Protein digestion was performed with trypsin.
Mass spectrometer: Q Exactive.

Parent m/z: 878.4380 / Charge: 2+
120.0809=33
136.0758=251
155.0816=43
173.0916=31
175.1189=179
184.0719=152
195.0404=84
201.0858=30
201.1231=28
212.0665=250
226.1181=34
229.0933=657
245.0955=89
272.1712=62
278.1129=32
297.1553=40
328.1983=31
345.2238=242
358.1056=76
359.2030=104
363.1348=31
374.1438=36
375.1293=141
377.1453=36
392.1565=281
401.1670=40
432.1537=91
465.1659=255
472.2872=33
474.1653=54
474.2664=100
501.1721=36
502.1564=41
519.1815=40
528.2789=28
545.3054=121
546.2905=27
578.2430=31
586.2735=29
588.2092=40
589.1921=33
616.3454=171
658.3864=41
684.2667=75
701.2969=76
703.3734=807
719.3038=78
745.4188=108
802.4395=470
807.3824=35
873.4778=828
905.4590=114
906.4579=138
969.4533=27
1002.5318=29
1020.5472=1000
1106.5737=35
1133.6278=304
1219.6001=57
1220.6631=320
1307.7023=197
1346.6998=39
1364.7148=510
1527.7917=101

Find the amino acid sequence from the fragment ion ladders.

With a charge of 2+, the precursor at m/z 878.4380 amounts to 1754.861 Da as a neutral molecule.

y ladder, starting at 19.018 for water plus a proton, read from the C-terminus:
y1 175.1189: +156.1011 = R
y3 345.2238: +170.1049 = a gap that fits A + V, or G + L/I (order open)
y4 474.2664: +129.0426 = E
y5 545.3054: +71.0390 = A
y6 616.3454: +71.0400 = A
y7 703.3734: +87.0280 = S
y8 802.4395: +99.0661 = V
y9 873.4778: +71.0383 = A
y10 1020.5472: +147.0694 = F
y11 1133.6278: +113.0806 = L/I
y12 1220.6631: +87.0353 = S
y13 1307.7023: +87.0392 = S
y14 1364.7148: +57.0125 = G
y15 1527.7917: +163.0769 = Y
Last y -> MH+ (whole peptide): 228.08 = a gap that fits M + P, or N + N (order open)

b series read N-terminus first; origin at a proton (1.007):
b2 229.0933: +228.0860 = a gap that fits M + P, or N + N (order open)
b3 392.1565: +163.0632 = Y

From these steps alone: (228.0860 Da)YGSSLFAVSAAE(170.1049 Da)R. I and L are not distinguished.

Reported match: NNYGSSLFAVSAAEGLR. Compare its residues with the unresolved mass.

- NN: calculated 228.086, observed 228.0860
- GL: calculated 170.106, observed 170.1049
Whole peptide: calculated 1754.859 Da, measured 1754.861.

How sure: confident, 99%
Fragment matches:
175.12 y1
345.22 y3
474.27 y4
545.31 y5
616.35 y6
703.37 y7
802.44 y8
873.48 y9
1020.55 y10
1133.63 y11
1220.66 y12
1307.70 y13
1364.71 y14
1527.79 y15
229.09 b2
392.16 b3
328.20 y3-NH3
528.28 y5-NH3
1002.53 y10-H2O
1346.70 y14-H2O
212.07 b2-NH3
374.14 b3-H2O
375.13 b3-NH3
432.15 b4-NH3
519.18 b5-NH3
719.30 b7-NH3
173.09 AE-CO internal
201.09 AE internal
201.12 SL internal
278.11 NY internal
120.08 imm F
136.08 imm Y